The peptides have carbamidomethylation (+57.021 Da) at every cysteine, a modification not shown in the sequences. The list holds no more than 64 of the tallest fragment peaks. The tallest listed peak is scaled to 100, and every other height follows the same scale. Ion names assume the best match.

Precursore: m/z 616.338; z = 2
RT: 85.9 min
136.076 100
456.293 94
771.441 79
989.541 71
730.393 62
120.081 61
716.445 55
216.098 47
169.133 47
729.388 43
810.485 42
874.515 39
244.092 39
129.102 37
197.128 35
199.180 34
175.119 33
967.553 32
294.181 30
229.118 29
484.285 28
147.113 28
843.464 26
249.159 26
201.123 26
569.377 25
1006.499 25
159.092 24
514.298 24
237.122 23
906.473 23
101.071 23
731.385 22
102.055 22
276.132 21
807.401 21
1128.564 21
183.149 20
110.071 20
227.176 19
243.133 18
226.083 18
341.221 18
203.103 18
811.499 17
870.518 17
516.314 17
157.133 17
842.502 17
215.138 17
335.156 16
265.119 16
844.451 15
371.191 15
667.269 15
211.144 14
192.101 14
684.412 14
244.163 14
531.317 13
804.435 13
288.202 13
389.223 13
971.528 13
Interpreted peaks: 175.119 = y1 | 288.202 = y2 | 514.298 = y4 | 684.412 = y6 | 771.441 = y7 | 870.518 = y8 | 967.553 = y9 | 484.285 = y9^2+ | 265.119 = b2 | 237.122 = a2 | 102.055 = Imm-E | 136.076 = Imm-Y
ID: YTPVSGIPELR
Certainty: confident, 99%
Chemical formula: C56H90N14O17; Backbone bonds with an ion: 7 of 10; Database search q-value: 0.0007; Observed mass: 1230.661 Da; Order not fixed by the main ion series: Y1-T2, G6-I7, P8-E9
Another precursor seems to contribute: NEDGTFIPAIR (2+), giving 244.092 = b2 | 456.293 = y4 | 569.377 = y5 | 716.445 = y6 | 874.515 = y8 | 989.541 = y9

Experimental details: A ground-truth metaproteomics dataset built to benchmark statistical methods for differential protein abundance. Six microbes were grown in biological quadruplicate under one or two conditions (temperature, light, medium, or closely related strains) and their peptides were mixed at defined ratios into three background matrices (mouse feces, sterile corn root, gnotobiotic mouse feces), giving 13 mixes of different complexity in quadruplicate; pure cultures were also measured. Digest: trypsin. Acquisition details: instrument Orbitrap Exploris 480, fragmentation HCD.